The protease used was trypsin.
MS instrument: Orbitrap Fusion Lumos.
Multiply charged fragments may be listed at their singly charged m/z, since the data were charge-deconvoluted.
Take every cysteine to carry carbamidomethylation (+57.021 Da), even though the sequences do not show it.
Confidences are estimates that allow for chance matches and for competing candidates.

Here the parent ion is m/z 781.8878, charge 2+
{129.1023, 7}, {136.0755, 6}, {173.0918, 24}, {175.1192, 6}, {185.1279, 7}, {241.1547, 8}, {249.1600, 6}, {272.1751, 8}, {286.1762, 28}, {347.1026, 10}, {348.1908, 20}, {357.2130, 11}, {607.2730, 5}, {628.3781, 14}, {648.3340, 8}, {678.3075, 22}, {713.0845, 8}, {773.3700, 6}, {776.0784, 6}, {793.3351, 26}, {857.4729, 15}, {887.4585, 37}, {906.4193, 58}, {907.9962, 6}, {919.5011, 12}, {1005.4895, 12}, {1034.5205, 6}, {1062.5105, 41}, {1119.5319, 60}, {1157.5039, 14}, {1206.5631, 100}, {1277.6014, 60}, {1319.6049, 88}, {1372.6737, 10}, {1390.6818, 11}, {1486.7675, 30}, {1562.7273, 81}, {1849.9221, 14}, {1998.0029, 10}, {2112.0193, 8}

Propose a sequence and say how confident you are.
TALASGGVLDASGDYR[+10.0083] (99%)

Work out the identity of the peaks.
1206.5631 is y12+; 1277.6014 is y13+; 1119.5319 is y11+; 906.4193 is y8+; 1062.5105 is y10+; 286.1762 is b3+; 793.3351 is y7+; 173.0918 is b2+; 678.3075 is y6+; 348.1908 is y2+; 1005.4895 is y9+; 1390.6818 is y14+; 357.2130 is b4+; 1372.6737 is y14-H2O+; 185.1279 is y1+; 136.0755 is imm(Y); 773.3700 is precursor-NH3++; 607.2730 is y5+

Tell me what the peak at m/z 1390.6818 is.
Assignment for m/z 1390.6818: y14+, i.e. the last 14 residues (LASGGVLDASGDYR), charge 1+.